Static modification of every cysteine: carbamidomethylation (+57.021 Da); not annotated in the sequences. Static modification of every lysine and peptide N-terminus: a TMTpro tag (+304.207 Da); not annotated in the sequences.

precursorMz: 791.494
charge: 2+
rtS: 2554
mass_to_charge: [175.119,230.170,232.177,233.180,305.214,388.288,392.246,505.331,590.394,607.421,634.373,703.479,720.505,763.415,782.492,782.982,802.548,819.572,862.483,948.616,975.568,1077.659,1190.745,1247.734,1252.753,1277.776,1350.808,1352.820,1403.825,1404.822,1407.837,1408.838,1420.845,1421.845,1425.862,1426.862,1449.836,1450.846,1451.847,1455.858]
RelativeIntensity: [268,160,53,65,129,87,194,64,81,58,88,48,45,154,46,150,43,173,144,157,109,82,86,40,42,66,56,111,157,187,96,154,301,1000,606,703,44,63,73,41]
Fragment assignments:
| m/z | ion |
|---|---|
| 175.119 | y_1 +R |
| 607.421 | y_2 +K |
| 720.505 | y_3 +I |
| 819.572 | y_4 +V |
| 948.616 | y_5 +E |
| 1077.659 | y_6 +E |
| 1190.745 | y_7 +I |
| 392.246 | b_1 +S |
| 505.331 | b_2 +I |
| 634.373 | b_3 +E |
| 763.415 | b_4 +E |
| 862.483 | b_5 +V |
| 975.568 | b_6 +I |
| 590.394 | y_2-NH3 |
| 703.479 | y_3-NH3 |
| 802.548 | y_4-NH3 |
| 782.492 | precursor-H2O++ |
| 782.982 | precursor-NH3++ |
| 305.214 | whole tag |
Possible peptides:
1. SIEEVIKR (high, 99%)
Modifications: only the fixed ones; Theoretical neutral mass: 1580.9747 Da; Protein: Retinaldehyde dehydrogenase 3 (ALDH1A3, P47895); Organism: Homo sapiens; Precursor neutral mass: 1580.973 Da

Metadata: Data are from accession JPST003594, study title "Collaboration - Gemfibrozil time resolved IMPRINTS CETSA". The sample is from Homo sapiens. For digestion, trypsin was used. Fragmentation was carried out by HCD, with Q Exactive as the instrument.